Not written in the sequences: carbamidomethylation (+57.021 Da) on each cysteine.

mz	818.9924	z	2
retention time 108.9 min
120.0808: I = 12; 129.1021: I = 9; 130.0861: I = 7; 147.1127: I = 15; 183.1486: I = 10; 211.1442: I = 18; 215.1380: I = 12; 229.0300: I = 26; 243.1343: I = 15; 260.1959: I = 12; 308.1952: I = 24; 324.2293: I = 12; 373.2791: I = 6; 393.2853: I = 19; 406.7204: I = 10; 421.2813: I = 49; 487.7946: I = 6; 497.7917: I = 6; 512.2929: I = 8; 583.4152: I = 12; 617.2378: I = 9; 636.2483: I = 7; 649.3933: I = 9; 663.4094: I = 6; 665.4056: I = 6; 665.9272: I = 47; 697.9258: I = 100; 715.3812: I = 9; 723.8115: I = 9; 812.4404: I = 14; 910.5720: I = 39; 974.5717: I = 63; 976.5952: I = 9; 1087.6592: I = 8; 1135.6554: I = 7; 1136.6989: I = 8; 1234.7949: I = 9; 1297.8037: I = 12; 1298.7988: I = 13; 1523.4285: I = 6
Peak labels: 147.1127 y1 +K | 260.1959 y2 +I | 373.2791 y3 +L | 583.4152 y5 +PL | 974.5717 y8 +PFM(ox) | 487.7946 y8^2 | 1087.6592 y9 +I | 1297.8037 y11 +PL | 649.3933 y11^2 | 697.9258 y12^2 +P | 243.1343 b2 +LE | 663.4094 b6 | 129.1021 y1-18 | 130.0861 y1-17 | 910.5720 y8-64 | 665.9272 y12-64^2 | 215.1380 a2 | 183.1486 int PL-28 | 211.1442 int PL | 308.1952 int PPL | 324.2293 int PLI | 421.2813 int PPLI | 665.4056 int PPLIPF | 715.3812 int PLIPFM(ox) | 120.0808 F immonium | 1298.7988 y11 13C
Putative peptide: LEPPLIPFM(ox)PLLIK (0.99)
Molecular formula: C81H133N15O18S; Error: +1.8 ppm; Source protein: Rap guanine nucleotide exchange factor 4 (RAPGEF4, Q8WZA2); Location: 916-929; Organism: Homo sapiens; Residues whose order the peaks leave open: L1-E2, P4-L5, P7-M9, P10-L11

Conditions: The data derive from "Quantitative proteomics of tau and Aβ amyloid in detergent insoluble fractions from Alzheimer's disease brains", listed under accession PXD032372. This sample is of Homo sapiens origin. Sample conditions: material: frontal cortex; clinical group: Alzheimer's disease. Digestion protease: trypsin. Instrument: Orbitrap Eclipse; fragmentation: HCD.